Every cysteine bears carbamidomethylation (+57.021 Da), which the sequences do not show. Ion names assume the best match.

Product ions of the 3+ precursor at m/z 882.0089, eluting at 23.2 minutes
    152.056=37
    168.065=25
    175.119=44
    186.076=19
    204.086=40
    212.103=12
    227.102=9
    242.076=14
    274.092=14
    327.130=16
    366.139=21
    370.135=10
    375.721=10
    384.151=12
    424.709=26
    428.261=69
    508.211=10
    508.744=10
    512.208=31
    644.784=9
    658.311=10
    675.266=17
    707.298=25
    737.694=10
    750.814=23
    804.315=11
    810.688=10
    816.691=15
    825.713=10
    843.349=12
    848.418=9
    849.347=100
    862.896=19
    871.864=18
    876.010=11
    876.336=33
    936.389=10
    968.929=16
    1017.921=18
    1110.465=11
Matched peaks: 175.12: y1; 212.10: b3-H3PO4; 227.10: internal PE; 327.13: b4-H3PO4; 375.72: y7-H3PO4^2; 384.15: b5-H3PO4; 424.71: y7^2; 428.26: y4; 508.21: y8^2; 512.21: b6-H3PO4; 658.31: y12-H3PO4^2; 675.27: b7-H3PO4; 707.30: y12^2; 750.81: y13^2; 804.32: b8-H3PO4; 848.42: y7; 849.35: precursor-H3PO4^3; 871.86: y15^2; 876.01: precursor-H2O^3; 876.34: precursor-NH3^3; 936.39: y16^2; 968.93: y17-H3PO4^2; 1017.92: y17^2; 1110.47: y19^2
Best match: AAS[+79.9663]DGQYENQSPEATS[+79.9663]PRS[+79.9663]PGVR (95%)
Modifications: phosphorylation on S3, phosphorylation on S16 and phosphorylation on S19 | Molecular formula: C98H157N32O48P3 | Error: +0.3 ppm | Matched intensity: 67% | Bond coverage: 10 of 22 | Precursor neutral mass: 2643.005 Da

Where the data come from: Enzyme used for proteolysis: trypsin. Which fragmentation method? HCD.